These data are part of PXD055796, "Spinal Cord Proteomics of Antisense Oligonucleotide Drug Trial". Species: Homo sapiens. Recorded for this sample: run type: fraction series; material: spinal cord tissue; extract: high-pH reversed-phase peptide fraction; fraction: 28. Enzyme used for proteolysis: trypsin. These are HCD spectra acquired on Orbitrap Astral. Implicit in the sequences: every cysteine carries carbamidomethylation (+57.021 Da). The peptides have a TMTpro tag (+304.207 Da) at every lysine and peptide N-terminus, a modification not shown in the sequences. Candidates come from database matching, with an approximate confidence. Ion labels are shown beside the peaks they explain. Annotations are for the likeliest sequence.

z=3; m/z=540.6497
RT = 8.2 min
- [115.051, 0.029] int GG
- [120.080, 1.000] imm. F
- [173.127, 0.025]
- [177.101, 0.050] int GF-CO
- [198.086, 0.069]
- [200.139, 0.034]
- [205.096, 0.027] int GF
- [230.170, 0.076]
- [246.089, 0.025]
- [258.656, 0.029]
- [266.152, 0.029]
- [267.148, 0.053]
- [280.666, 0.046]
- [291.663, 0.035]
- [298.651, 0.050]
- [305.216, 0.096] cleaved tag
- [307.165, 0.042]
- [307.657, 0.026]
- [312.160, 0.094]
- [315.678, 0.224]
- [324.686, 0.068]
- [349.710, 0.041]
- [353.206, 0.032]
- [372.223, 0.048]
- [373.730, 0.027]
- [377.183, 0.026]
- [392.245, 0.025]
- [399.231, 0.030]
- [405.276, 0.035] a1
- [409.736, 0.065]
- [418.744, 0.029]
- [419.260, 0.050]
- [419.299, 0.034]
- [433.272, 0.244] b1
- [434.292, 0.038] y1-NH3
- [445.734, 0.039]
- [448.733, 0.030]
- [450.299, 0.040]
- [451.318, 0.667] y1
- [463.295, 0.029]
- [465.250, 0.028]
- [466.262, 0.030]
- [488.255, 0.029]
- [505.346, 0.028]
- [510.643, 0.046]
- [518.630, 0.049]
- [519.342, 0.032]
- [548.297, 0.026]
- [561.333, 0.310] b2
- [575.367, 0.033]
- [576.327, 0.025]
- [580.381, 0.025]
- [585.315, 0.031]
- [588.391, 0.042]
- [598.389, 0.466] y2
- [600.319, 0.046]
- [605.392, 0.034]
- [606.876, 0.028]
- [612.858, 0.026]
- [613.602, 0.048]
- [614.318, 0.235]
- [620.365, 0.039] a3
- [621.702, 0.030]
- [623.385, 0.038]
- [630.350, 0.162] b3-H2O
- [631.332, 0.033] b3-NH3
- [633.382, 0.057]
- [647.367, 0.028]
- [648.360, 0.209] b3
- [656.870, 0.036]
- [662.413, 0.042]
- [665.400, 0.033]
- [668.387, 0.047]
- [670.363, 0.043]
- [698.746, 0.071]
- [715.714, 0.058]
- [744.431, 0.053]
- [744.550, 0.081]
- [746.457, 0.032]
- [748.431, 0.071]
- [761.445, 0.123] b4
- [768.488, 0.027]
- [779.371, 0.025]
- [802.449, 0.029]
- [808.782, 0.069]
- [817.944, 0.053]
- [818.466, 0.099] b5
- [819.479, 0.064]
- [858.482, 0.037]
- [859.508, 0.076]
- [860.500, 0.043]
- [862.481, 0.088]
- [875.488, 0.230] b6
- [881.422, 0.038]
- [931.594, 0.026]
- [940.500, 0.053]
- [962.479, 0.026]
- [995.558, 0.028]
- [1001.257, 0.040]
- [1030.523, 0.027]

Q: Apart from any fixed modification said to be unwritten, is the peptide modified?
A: No modifications to list.

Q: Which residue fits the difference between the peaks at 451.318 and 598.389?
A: The difference is 147.071, which corresponds to phenylalanine (F), residue mass 147.068.

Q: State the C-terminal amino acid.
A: K (lysine).

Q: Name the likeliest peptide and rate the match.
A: {"QQSLGGFFK": 0.99}